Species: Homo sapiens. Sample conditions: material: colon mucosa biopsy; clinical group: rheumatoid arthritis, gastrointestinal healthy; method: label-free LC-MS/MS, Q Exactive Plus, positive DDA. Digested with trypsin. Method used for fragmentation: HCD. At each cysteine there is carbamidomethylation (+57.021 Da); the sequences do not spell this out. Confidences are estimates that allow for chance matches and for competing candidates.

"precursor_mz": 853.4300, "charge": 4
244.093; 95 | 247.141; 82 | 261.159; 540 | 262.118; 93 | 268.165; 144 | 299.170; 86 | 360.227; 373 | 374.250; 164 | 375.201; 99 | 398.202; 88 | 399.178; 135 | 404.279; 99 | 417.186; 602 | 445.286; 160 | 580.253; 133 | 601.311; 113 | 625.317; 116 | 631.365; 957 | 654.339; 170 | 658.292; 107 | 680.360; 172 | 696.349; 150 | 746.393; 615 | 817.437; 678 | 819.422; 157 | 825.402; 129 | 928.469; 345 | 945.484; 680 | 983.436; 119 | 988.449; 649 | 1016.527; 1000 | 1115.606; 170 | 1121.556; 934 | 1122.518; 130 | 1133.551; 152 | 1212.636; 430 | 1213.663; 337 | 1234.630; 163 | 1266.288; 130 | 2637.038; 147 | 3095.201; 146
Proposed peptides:
#1 GQLSDDEKFLFVDKN(deam)FINSPVAQADWAAKR: 45%
#2 GQLSDDEKFLFVDKNFIN(deam)SPVAQADWAAKR: 25%
#3 GQLSDDEKFLFVDKNFINSPVAQADWAAKR selected as M+1: 15%
From protein: Myosin-11 (MYH11, P35749); Position in protein: 5-34; Protein's organism: Homo sapiens; Neutral mass: 3409.691 Da
Annotated peaks (top candidate): internal FV (247.141); internal FL (261.159); internal PVA (268.165); b3 (299.170); internal LFV (360.227); y3 (374.250); internal FIN (375.201); internal NSPV (398.202); y4 (445.286); y5 (631.365); y6 (746.393); y7 (817.437); y8-NH3 (928.469); y8 (945.484); y9 (1016.527); y10 (1115.606); b10 (1133.551); y11 (1212.636)